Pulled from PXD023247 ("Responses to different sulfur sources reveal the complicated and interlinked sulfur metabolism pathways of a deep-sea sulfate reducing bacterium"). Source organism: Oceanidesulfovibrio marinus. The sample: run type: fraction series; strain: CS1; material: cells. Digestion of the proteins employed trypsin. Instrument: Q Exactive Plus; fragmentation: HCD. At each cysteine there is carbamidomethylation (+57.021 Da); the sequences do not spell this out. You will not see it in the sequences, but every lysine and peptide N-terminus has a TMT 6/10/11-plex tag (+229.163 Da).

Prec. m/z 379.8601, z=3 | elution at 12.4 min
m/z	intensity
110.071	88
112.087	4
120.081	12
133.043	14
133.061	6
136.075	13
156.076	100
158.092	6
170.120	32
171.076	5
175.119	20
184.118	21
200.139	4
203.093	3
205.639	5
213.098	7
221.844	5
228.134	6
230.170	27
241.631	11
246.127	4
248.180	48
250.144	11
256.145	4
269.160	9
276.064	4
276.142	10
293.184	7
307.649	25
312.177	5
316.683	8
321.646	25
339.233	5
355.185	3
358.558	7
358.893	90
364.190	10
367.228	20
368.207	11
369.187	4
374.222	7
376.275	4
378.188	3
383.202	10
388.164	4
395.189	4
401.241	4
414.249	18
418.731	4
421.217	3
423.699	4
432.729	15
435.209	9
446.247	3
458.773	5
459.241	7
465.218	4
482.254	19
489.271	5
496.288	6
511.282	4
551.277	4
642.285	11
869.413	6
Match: HDCINIH
Confidence: firm
Explained intensity: 47%; Backbone bonds with an ion: 6 of 6; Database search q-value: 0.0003; Measured neutral mass: 1136.558 Da; Specificity: one end was not made by the enzyme; Residues the ladder does not order: none
Fragment annotation: y1 at 156.08; H immonium at 110.07; tag ion at 230.17; b3^2 at 321.65; b1^2 at 184.12; b1 at 367.23; b2 at 482.25; C(cam) immonium at 133.04; b3 at 642.29; b2^2 at 241.63; y3 at 383.20; b5^2 at 435.21; y2 at 269.16; b5 at 869.41; int(IN) at 228.13; y4 at 496.29; a1 at 339.23; int(CIN) at 388.16; int(IN-CO) at 200.14; int(DC) at 276.06; b4-H2O^2 at 369.19; b4^2 at 378.19